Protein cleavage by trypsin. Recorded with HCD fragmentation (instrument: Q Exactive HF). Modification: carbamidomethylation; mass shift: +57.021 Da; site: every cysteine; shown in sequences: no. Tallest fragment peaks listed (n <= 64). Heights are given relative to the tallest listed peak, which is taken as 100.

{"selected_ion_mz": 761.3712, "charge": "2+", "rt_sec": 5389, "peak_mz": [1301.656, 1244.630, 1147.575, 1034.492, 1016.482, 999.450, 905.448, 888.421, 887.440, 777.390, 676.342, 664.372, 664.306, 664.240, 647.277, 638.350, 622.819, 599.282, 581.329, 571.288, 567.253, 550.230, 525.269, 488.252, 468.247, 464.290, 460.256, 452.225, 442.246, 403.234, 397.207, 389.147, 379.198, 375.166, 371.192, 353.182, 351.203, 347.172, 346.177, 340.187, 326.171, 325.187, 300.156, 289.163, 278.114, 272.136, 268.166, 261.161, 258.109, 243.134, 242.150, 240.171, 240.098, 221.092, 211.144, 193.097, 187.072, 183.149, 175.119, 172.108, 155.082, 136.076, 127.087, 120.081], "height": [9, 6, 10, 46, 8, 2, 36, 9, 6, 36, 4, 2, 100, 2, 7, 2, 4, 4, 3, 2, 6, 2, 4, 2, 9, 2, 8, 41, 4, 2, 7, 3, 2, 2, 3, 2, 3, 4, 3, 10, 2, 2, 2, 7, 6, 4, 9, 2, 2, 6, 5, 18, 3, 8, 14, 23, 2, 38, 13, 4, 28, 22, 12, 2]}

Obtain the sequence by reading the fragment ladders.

For precursor m/z 761.3712 and charge 2+: neutral mass 1520.728 Da.

Beginning at water plus a proton (19.018), read the y ions from the C-terminus:
y1 175.119: +156.101 = R
y2 289.163: +114.044 = N
y3 452.225: +163.062 = Y
y4 567.253: +115.028 = D
y5 664.306: +97.053 = P
y6 777.390: +113.084 = L/I
y7 905.448: +128.058 = Q
y8 1034.492: +129.044 = E
y9 1147.575: +113.083 = L/I
y10 1244.630: +97.055 = P
y11 1301.656: +57.026 = G
Intact peptide (MH+) less the final y ion: 220.08 = possibly G + Y (order not shown)

b series, N-terminal end first, starting from the mass of a proton (1.007):
b2 221.092: +220.085 = possibly G + Y (order not shown)
b3 278.114: +57.022 = G
b4 375.166: +97.052 = P
b5 488.252: +113.086 = L/I

Together the steps give <gap 220.085>GPLEQLPDYNR, with each open stretch written as its mass. I and L are not distinguished.

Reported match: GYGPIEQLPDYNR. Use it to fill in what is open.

220.085 = GY (calculated 220.085)
The whole peptide comes to 1520.726 Da, against 1520.728 measured.

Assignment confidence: 99%
Ion assignments: int GP-CO = 127.087 | Imm-Y = 136.076 | int GP = 155.082 | y1 = 175.119 | int PI-CO = 183.149 | a2 = 193.097 | int PI = 211.144 | b2 = 221.092 | int EQ-H2O = 240.098 | int QL = 242.150 | int IE = 243.134 | int EQ = 258.109 | int GPI = 268.166 | y2-NH3 = 272.136 | b3 = 278.114 | y2 = 289.163 | int LPD = 326.171 | int PIE = 340.187 | a4 = 347.172 | int IEQ-H2O = 353.182 | int IEQ = 371.192 | b4 = 375.166 | int GPIE = 397.207 | y3 = 452.225 | a5 = 460.256 | int PIEQ = 468.247 | b5 = 488.252 | y4-NH3 = 550.230 | y4 = 567.253 | int PIEQL = 581.329 | b6-H2O = 599.282 | y10^2 = 622.819 | y5-NH3 = 647.277 | y5 = 664.306 | y6 = 777.390 | y7-H2O = 887.440 | y7-NH3 = 888.421 | y7 = 905.448 | y8-H2O = 1016.482 | y8 = 1034.492 | y9 = 1147.575 | y10 = 1244.630 | y11 = 1301.656